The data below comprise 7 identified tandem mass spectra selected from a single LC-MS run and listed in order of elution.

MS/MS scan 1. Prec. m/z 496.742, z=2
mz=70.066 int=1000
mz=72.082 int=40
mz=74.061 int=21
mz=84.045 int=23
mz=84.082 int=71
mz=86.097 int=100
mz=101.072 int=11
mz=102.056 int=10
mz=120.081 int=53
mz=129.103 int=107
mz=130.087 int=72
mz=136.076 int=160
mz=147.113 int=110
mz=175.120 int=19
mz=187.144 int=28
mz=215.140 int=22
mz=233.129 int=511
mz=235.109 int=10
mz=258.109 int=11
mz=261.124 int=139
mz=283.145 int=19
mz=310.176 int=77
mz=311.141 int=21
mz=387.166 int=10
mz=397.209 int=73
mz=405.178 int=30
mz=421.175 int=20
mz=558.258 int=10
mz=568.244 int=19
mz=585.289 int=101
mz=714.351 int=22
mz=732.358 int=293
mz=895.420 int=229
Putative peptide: PYFSTSYK
Reliability: 99%
Identified fragments:
mz=70.066 int=1000 "immonium P"
mz=72.082 int=40 "none"
mz=74.061 int=21 "immonium T"
mz=84.045 int=23 "none"
mz=84.082 int=71 "immonium K-NH3"
mz=86.097 int=100 "none"
mz=101.072 int=11 "none"
mz=102.056 int=10 "none"
mz=120.081 int=53 "immonium F"
mz=129.103 int=107 "y1-H2O"
mz=130.087 int=72 "y1-NH3"
mz=136.076 int=160 "immonium Y"
mz=147.113 int=110 "y1"
mz=175.120 int=19 "none"
mz=187.144 int=28 "none"
mz=215.140 int=22 "none"
mz=233.129 int=511 "a2"
mz=235.109 int=10 "internal-FS"
mz=258.109 int=11 "none"
mz=261.124 int=139 "b2"
mz=283.145 int=19 "internal-YF-CO"
mz=310.176 int=77 "y2"
mz=311.141 int=21 "internal-YF"
mz=387.166 int=10 "none"
mz=397.209 int=73 "y3"
mz=405.178 int=30 "none"
mz=421.175 int=20 "none"
mz=558.258 int=10 "none"
mz=568.244 int=19 "none"
mz=585.289 int=101 "y5"
mz=714.351 int=22 "y6-H2O"
mz=732.358 int=293 "y6"
mz=895.420 int=229 "y7"

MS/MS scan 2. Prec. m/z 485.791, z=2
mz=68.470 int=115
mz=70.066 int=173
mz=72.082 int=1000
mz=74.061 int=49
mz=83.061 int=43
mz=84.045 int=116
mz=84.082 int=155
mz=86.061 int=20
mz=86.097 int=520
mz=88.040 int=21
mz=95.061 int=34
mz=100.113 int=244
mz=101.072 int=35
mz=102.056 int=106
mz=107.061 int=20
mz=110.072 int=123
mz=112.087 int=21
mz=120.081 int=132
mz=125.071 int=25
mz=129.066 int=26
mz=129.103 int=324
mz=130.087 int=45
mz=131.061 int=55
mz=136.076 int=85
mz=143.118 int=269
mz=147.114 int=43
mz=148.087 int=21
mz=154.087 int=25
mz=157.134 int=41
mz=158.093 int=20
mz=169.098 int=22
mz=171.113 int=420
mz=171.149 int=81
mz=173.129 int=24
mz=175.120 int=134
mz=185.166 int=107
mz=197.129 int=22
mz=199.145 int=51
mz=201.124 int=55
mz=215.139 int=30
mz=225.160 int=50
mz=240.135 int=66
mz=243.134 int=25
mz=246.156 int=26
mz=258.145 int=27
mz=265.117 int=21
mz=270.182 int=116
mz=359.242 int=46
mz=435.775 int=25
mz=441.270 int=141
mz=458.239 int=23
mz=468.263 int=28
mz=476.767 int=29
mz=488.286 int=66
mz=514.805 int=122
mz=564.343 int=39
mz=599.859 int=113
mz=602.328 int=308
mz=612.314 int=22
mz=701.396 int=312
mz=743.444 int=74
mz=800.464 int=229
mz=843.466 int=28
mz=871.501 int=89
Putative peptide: VAVVNQ[+0.9840]IAR
Reliability: 95%
Identified fragments:
mz=68.470 int=115 "none"
mz=70.066 int=173 "none"
mz=72.082 int=1000 "immonium V"
mz=74.061 int=49 "none"
mz=83.061 int=43 "none"
mz=84.045 int=116 "none"
mz=84.082 int=155 "none"
mz=86.061 int=20 "none"
mz=86.097 int=520 "immonium L/I"
mz=88.040 int=21 "none"
mz=95.061 int=34 "none"
mz=100.113 int=244 "none"
mz=101.072 int=35 "none"
mz=102.056 int=106 "none"
mz=107.061 int=20 "none"
mz=110.072 int=123 "none"
mz=112.087 int=21 "immonium R-NH3"
mz=120.081 int=132 "none"
mz=125.071 int=25 "none"
mz=129.066 int=26 "none"
mz=129.103 int=324 "none"
mz=130.087 int=45 "none"
mz=131.061 int=55 "none"
mz=136.076 int=85 "none"
mz=143.118 int=269 "a2"
mz=147.114 int=43 "none"
mz=148.087 int=21 "none"
mz=154.087 int=25 "none"
mz=157.134 int=41 "none"
mz=158.093 int=20 "y1-NH3"
mz=169.098 int=22 "none"
mz=171.113 int=420 "b2"
mz=171.149 int=81 "internal-VV-CO"
mz=173.129 int=24 "none"
mz=175.120 int=134 "y1"
mz=185.166 int=107 "none"
mz=197.129 int=22 "none"
mz=199.145 int=51 "internal-VV"
mz=201.124 int=55 "none"
mz=215.139 int=30 "internal-Q[+0.9840]I-CO"
mz=225.160 int=50 "none"
mz=240.135 int=66 "none"
mz=243.134 int=25 "internal-Q[+0.9840]I"
mz=246.156 int=26 "y2"
mz=258.145 int=27 "none"
mz=265.117 int=21 "none"
mz=270.182 int=116 "b3"
mz=359.242 int=46 "y3"
mz=435.775 int=25 "none"
mz=441.270 int=141 "none"
mz=458.239 int=23 "none"
mz=468.263 int=28 "none"
mz=476.767 int=29 "none"
mz=488.286 int=66 "y4"
mz=514.805 int=122 "none"
mz=564.343 int=39 "none"
mz=599.859 int=113 "none"
mz=602.328 int=308 "y5"
mz=612.314 int=22 "none"
mz=701.396 int=312 "y6"
mz=743.444 int=74 "none"
mz=800.464 int=229 "y7"
mz=843.466 int=28 "none"
mz=871.501 int=89 "y8"

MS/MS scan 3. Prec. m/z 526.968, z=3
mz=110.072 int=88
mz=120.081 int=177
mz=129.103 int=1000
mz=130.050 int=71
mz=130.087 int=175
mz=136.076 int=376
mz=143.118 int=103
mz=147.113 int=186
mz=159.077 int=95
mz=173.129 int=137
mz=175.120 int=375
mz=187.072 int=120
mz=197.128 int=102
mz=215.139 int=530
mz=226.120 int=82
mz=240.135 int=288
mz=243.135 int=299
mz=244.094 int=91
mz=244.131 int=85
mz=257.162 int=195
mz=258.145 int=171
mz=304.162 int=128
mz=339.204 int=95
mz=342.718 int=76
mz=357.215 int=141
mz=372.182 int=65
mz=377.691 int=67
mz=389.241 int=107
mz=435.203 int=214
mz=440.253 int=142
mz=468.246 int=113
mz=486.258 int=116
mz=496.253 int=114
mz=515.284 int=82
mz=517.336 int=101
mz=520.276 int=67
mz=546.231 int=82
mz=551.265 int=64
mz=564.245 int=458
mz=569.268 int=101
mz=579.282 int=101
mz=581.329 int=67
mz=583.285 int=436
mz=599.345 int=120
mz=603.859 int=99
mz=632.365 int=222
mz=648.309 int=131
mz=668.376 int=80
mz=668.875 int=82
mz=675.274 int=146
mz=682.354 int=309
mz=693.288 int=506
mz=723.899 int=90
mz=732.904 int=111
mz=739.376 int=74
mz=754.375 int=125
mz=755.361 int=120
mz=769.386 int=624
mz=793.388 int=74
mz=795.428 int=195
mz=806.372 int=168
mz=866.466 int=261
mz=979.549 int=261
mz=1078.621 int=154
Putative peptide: LEEKVLAYDKLEK as its M+1 isotope
Reliability: 99%
Identified fragments:
mz=110.072 int=88 "none"
mz=120.081 int=177 "none"
mz=129.103 int=1000 "y1-H2O"
mz=130.050 int=71 "none"
mz=130.087 int=175 "y1-NH3"
mz=136.076 int=376 "immonium Y"
mz=143.118 int=103 "none"
mz=147.113 int=186 "y1"
mz=159.077 int=95 "none"
mz=173.129 int=137 "none"
mz=175.120 int=375 "none"
mz=187.072 int=120 "none"
mz=197.128 int=102 "none"
mz=215.139 int=530 "a2"
mz=226.120 int=82 "none"
mz=240.135 int=288 "none"
mz=243.135 int=299 "b2"
mz=244.094 int=91 "none"
mz=244.131 int=85 "none"
mz=257.162 int=195 "none"
mz=258.145 int=171 "y2-H2O"
mz=304.162 int=128 "none"
mz=339.204 int=95 "internal-EKV-H2O"
mz=342.718 int=76 "none"
mz=357.215 int=141 "internal-EKV"
mz=372.182 int=65 "b3"
mz=377.691 int=67 "none"
mz=389.241 int=107 "y3"
mz=435.203 int=214 "none"
mz=440.253 int=142 "none"
mz=468.246 int=113 "none"
mz=486.258 int=116 "internal-EEKV"
mz=496.253 int=114 "none"
mz=515.284 int=82 "none"
mz=517.336 int=101 "y4"
mz=520.276 int=67 "internal-YDKL"
mz=546.231 int=82 "none"
mz=551.265 int=64 "none"
mz=564.245 int=458 "none"
mz=569.268 int=101 "none"
mz=579.282 int=101 "none"
mz=581.329 int=67 "b5-H2O"
mz=583.285 int=436 "none"
mz=599.345 int=120 "b5"
mz=603.859 int=99 "y10++"
mz=632.365 int=222 "y5"
mz=648.309 int=131 "none"
mz=668.376 int=80 "y11++"
mz=668.875 int=82 "y11++ isotope"
mz=675.274 int=146 "none"
mz=682.354 int=309 "none"
mz=693.288 int=506 "none"
mz=723.899 int=90 "y12-H2O++"
mz=732.904 int=111 "y12++"
mz=739.376 int=74 "none"
mz=754.375 int=125 "none"
mz=755.361 int=120 "none"
mz=769.386 int=624 "none"
mz=793.388 int=74 "none"
mz=795.428 int=195 "y6"
mz=806.372 int=168 "none"
mz=866.466 int=261 "y7"
mz=979.549 int=261 "y8"
mz=1078.621 int=154 "y9"

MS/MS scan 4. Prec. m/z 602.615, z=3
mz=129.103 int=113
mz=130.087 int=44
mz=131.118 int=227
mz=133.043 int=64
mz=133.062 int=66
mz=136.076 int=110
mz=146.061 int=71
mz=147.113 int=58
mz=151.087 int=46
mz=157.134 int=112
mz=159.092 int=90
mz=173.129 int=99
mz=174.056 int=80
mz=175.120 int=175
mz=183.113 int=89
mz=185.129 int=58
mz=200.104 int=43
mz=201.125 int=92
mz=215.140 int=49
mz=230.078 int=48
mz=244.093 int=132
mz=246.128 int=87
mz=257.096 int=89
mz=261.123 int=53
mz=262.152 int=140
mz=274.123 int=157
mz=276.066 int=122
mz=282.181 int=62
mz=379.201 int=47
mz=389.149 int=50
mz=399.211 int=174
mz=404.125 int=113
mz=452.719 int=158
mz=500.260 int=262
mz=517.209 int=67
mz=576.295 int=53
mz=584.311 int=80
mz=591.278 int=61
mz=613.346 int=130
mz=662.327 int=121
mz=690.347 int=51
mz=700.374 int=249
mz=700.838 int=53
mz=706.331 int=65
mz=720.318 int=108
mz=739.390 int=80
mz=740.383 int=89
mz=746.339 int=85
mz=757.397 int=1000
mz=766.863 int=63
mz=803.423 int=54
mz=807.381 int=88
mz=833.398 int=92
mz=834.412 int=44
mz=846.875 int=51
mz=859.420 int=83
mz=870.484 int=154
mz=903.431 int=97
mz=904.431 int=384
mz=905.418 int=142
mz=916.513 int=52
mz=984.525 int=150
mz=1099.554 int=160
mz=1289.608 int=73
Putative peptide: IC[+57.0215]DQW[+3.9949]DNLGSLTHSR
Reliability: 90%
Identified fragments:
mz=129.103 int=113 "none"
mz=130.087 int=44 "none"
mz=131.118 int=227 "none"
mz=133.043 int=64 "immonium C(cam)"
mz=133.062 int=66 "none"
mz=136.076 int=110 "none"
mz=146.061 int=71 "none"
mz=147.113 int=58 "none"
mz=151.087 int=46 "none"
mz=157.134 int=112 "none"
mz=159.092 int=90 "immonium W"
mz=173.129 int=99 "internal-SL-CO"
mz=174.056 int=80 "none"
mz=175.120 int=175 "y1"
mz=183.113 int=89 "internal-SL-H2O"
mz=185.129 int=58 "none"
mz=200.104 int=43 "none"
mz=201.125 int=92 "internal-SL"
mz=215.140 int=49 "internal-LT"
mz=230.078 int=48 "internal-DN"
mz=244.093 int=132 "internal-DQ"
mz=246.128 int=87 "a2"
mz=257.096 int=89 "none"
mz=261.123 int=53 "none"
mz=262.152 int=140 "y2"
mz=274.123 int=157 "b2"
mz=276.066 int=122 "internal-C[+57.0215]D"
mz=282.181 int=62 "none"
mz=379.201 int=47 "y7++"
mz=389.149 int=50 "b3"
mz=399.211 int=174 "y3"
mz=404.125 int=113 "internal-C[+57.0215]DQ"
mz=452.719 int=158 "none"
mz=500.260 int=262 "y4"
mz=517.209 int=67 "b4"
mz=576.295 int=53 "none"
mz=584.311 int=80 "none"
mz=591.278 int=61 "none"
mz=613.346 int=130 "y5"
mz=662.327 int=121 "none"
mz=690.347 int=51 "none"
mz=700.374 int=249 "y6"
mz=700.838 int=53 "y12-NH3++"
mz=706.331 int=65 "none"
mz=720.318 int=108 "none"
mz=739.390 int=80 "y7-H2O"
mz=740.383 int=89 "none"
mz=746.339 int=85 "none"
mz=757.397 int=1000 "y7"
mz=766.863 int=63 "y13++"
mz=803.423 int=54 "none"
mz=807.381 int=88 "none"
mz=833.398 int=92 "none"
mz=834.412 int=44 "none"
mz=846.875 int=51 "y14++"
mz=859.420 int=83 "none"
mz=870.484 int=154 "y8"
mz=903.431 int=97 "none"
mz=904.431 int=384 "none"
mz=905.418 int=142 "none"
mz=916.513 int=52 "none"
mz=984.525 int=150 "y9"
mz=1099.554 int=160 "y10"
mz=1289.608 int=73 "none"

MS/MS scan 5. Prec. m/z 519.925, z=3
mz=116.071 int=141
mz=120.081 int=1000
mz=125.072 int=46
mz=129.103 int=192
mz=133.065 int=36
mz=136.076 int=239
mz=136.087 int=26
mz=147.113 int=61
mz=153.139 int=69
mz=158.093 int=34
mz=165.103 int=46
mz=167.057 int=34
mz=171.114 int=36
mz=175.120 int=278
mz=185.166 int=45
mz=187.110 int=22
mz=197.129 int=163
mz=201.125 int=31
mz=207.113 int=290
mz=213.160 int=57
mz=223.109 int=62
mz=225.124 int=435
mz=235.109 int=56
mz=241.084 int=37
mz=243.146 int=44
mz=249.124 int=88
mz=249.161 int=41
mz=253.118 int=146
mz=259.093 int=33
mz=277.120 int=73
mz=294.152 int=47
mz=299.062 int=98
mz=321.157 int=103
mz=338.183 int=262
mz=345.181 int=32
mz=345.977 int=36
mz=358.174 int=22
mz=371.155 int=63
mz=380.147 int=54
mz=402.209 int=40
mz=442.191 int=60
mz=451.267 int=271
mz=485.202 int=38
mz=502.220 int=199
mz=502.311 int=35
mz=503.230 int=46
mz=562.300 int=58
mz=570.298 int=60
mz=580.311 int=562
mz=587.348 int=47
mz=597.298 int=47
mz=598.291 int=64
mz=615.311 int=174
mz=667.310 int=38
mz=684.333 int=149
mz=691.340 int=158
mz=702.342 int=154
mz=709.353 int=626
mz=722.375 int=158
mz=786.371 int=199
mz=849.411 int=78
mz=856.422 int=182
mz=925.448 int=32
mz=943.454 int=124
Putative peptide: KNN[+0.9840]SGLSFEELYR
Reliability: 85%
Also possible: KN[+0.9840]NSGLSFEELYR (15%)
Identified fragments (best match):
mz=116.071 int=141 "none"
mz=120.081 int=1000 "immonium F"
mz=125.072 int=46 "none"
mz=129.103 int=192 "none"
mz=133.065 int=36 "none"
mz=136.076 int=239 "immonium Y"
mz=136.087 int=26 "none"
mz=147.113 int=61 "none"
mz=153.139 int=69 "none"
mz=158.093 int=34 "y1-NH3"
mz=165.103 int=46 "none"
mz=167.057 int=34 "none"
mz=171.114 int=36 "internal-GL"
mz=175.120 int=278 "y1"
mz=185.166 int=45 "none"
mz=187.110 int=22 "none"
mz=197.129 int=163 "none"
mz=201.125 int=31 "internal-LS"
mz=207.113 int=290 "internal-SF-CO"
mz=213.160 int=57 "none"
mz=223.109 int=62 "b4++"
mz=225.124 int=435 "none"
mz=235.109 int=56 "internal-SF"
mz=241.084 int=37 "internal-EE-H2O"
mz=243.146 int=44 "b2"
mz=249.124 int=88 "internal-FE-CO"
mz=249.161 int=41 "none"
mz=253.118 int=146 "none"
mz=259.093 int=33 "internal-EE"
mz=277.120 int=73 "internal-FE"
mz=294.152 int=47 "none"
mz=299.062 int=98 "none"
mz=321.157 int=103 "y2-NH3"
mz=338.183 int=262 "y2"
mz=345.181 int=32 "none"
mz=345.977 int=36 "none"
mz=358.174 int=22 "b3"
mz=371.155 int=63 "none"
mz=380.147 int=54 "none"
mz=402.209 int=40 "none"
mz=442.191 int=60 "none"
mz=451.267 int=271 "y3"
mz=485.202 int=38 "b5-NH3"
mz=502.220 int=199 "none"
mz=502.311 int=35 "none"
mz=503.230 int=46 "none"
mz=562.300 int=58 "y4-H2O"
mz=570.298 int=60 "none"
mz=580.311 int=562 "y4"
mz=587.348 int=47 "none"
mz=597.298 int=47 "b6-H2O"
mz=598.291 int=64 "b6-NH3"
mz=615.311 int=174 "b6"
mz=667.310 int=38 "none"
mz=684.333 int=149 "b7-H2O"
mz=691.340 int=158 "y5-H2O"
mz=702.342 int=154 "b7"
mz=709.353 int=626 "y5"
mz=722.375 int=158 "none"
mz=786.371 int=199 "none"
mz=849.411 int=78 "b8"
mz=856.422 int=182 "y6"
mz=925.448 int=32 "y7-H2O"
mz=943.454 int=124 "y7"

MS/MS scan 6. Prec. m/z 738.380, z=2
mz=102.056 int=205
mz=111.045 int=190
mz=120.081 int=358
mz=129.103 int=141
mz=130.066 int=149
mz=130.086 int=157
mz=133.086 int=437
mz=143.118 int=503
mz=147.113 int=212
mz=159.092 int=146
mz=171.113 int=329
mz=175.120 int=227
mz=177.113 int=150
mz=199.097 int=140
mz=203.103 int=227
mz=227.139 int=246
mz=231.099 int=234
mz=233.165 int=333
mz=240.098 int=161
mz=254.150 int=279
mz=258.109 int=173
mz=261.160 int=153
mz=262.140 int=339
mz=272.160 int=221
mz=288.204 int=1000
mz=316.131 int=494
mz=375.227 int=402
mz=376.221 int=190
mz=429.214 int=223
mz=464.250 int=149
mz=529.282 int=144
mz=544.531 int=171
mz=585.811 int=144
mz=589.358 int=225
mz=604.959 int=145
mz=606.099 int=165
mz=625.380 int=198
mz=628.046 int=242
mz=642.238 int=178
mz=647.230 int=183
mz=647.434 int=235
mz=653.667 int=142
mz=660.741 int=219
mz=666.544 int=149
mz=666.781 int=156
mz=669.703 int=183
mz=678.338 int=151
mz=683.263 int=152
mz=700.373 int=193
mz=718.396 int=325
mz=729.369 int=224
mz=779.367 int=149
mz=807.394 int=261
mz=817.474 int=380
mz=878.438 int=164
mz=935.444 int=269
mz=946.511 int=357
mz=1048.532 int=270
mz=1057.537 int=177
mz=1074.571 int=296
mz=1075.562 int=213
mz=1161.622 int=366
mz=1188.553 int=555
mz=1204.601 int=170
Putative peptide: GLTEQ[+0.9840]EVETILDK
Reliability: 90%
Identified fragments:
mz=102.056 int=205 "immonium E"
mz=111.045 int=190 "none"
mz=120.081 int=358 "none"
mz=129.103 int=141 "y1-H2O"
mz=130.066 int=149 "none"
mz=130.086 int=157 "y1-NH3"
mz=133.086 int=437 "none"
mz=143.118 int=503 "a2"
mz=147.113 int=212 "y1"
mz=159.092 int=146 "none"
mz=171.113 int=329 "b2"
mz=175.120 int=227 "none"
mz=177.113 int=150 "none"
mz=199.097 int=140 "none"
mz=203.103 int=227 "none"
mz=227.139 int=246 "none"
mz=231.099 int=234 "none"
mz=233.165 int=333 "none"
mz=240.098 int=161 "none"
mz=254.150 int=279 "b3-H2O"
mz=258.109 int=173 "none"
mz=261.160 int=153 "none"
mz=262.140 int=339 "y2"
mz=272.160 int=221 "b3"
mz=288.204 int=1000 "none"
mz=316.131 int=494 "none"
mz=375.227 int=402 "y3"
mz=376.221 int=190 "none"
mz=429.214 int=223 "none"
mz=464.250 int=149 "none"
mz=529.282 int=144 "y9-H2O++"
mz=544.531 int=171 "none"
mz=585.811 int=144 "none"
mz=589.358 int=225 "y5"
mz=604.959 int=145 "none"
mz=606.099 int=165 "none"
mz=625.380 int=198 "none"
mz=628.046 int=242 "none"
mz=642.238 int=178 "none"
mz=647.230 int=183 "none"
mz=647.434 int=235 "none"
mz=653.667 int=142 "none"
mz=660.741 int=219 "none"
mz=666.544 int=149 "none"
mz=666.781 int=156 "none"
mz=669.703 int=183 "none"
mz=678.338 int=151 "none"
mz=683.263 int=152 "none"
mz=700.373 int=193 "none"
mz=718.396 int=325 "y6"
mz=729.369 int=224 "prec-H2O++"
mz=779.367 int=149 "none"
mz=807.394 int=261 "none"
mz=817.474 int=380 "y7"
mz=878.438 int=164 "none"
mz=935.444 int=269 "none"
mz=946.511 int=357 "y8"
mz=1048.532 int=270 "none"
mz=1057.537 int=177 "y9-H2O"
mz=1074.571 int=296 "none"
mz=1075.562 int=213 "y9"
mz=1161.622 int=366 "none"
mz=1188.553 int=555 "none"
mz=1204.601 int=170 "y10"

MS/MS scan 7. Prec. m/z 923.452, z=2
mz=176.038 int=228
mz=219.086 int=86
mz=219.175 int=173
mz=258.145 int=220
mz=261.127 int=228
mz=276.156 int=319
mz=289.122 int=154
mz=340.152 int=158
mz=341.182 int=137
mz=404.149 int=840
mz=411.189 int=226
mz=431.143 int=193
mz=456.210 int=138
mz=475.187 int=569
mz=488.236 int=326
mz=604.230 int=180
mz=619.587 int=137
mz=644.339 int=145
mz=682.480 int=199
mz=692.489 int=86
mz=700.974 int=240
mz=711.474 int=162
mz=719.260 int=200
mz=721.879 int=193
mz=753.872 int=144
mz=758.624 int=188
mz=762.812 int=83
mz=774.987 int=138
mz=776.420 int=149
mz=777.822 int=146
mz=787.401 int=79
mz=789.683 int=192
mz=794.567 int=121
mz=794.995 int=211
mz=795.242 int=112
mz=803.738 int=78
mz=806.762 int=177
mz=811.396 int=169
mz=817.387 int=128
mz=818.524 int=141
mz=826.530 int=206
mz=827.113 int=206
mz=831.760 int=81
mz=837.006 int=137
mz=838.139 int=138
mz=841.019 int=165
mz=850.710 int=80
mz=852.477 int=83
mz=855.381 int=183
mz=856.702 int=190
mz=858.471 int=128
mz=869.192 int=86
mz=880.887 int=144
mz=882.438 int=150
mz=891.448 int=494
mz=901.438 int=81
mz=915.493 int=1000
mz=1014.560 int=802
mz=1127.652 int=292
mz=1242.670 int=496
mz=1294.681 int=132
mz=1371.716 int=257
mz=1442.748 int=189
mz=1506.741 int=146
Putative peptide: [+27.9949]-M[+15.9949]LDAEDIVGTLRPDEK
Reliability: 90%
Identified fragments:
mz=176.038 int=228 "b1"
mz=219.086 int=86 "none"
mz=219.175 int=173 "none"
mz=258.145 int=220 "y2-H2O"
mz=261.127 int=228 "a2"
mz=276.156 int=319 "y2"
mz=289.122 int=154 "b2"
mz=340.152 int=158 "b3-CH4SO"
mz=341.182 int=137 "none"
mz=404.149 int=840 "b3"
mz=411.189 int=226 "b4-CH4SO"
mz=431.143 int=193 "internal-DAED"
mz=456.210 int=138 "none"
mz=475.187 int=569 "b4"
mz=488.236 int=326 "y4"
mz=604.230 int=180 "b5"
mz=619.587 int=137 "none"
mz=644.339 int=145 "y5"
mz=682.480 int=199 "none"
mz=692.489 int=86 "none"
mz=700.974 int=240 "none"
mz=711.474 int=162 "none"
mz=719.260 int=200 "b6"
mz=721.879 int=193 "y13++"
mz=753.872 int=144 "none"
mz=758.624 int=188 "none"
mz=762.812 int=83 "none"
mz=774.987 int=138 "none"
mz=776.420 int=149 "none"
mz=777.822 int=146 "none"
mz=787.401 int=79 "none"
mz=789.683 int=192 "none"
mz=794.567 int=121 "none"
mz=794.995 int=211 "none"
mz=795.242 int=112 "none"
mz=803.738 int=78 "none"
mz=806.762 int=177 "none"
mz=811.396 int=169 "none"
mz=817.387 int=128 "none"
mz=818.524 int=141 "none"
mz=826.530 int=206 "none"
mz=827.113 int=206 "none"
mz=831.760 int=81 "none"
mz=837.006 int=137 "none"
mz=838.139 int=138 "none"
mz=841.019 int=165 "none"
mz=850.710 int=80 "none"
mz=852.477 int=83 "none"
mz=855.381 int=183 "none"
mz=856.702 int=190 "none"
mz=858.471 int=128 "y7"
mz=869.192 int=86 "none"
mz=880.887 int=144 "none"
mz=882.438 int=150 "none"
mz=891.448 int=494 "prec-CH4SO++"
mz=901.438 int=81 "none"
mz=915.493 int=1000 "y8"
mz=1014.560 int=802 "y9"
mz=1127.652 int=292 "y10"
mz=1242.670 int=496 "y11"
mz=1294.681 int=132 "none"
mz=1371.716 int=257 "y12"
mz=1442.748 int=189 "y13"
mz=1506.741 int=146 "b14-CH4SO"

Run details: Organisms in this study: Homo sapiens and Mus musculus. Sample conditions: material: cortex; genotype: wild type; treatment: immunoprecipitation with anti-CUL3; time: adult; extract: immunoprecipitate. The protease here was trypsin. Fragment spectra were generated by HCD and measured on Q Exactive.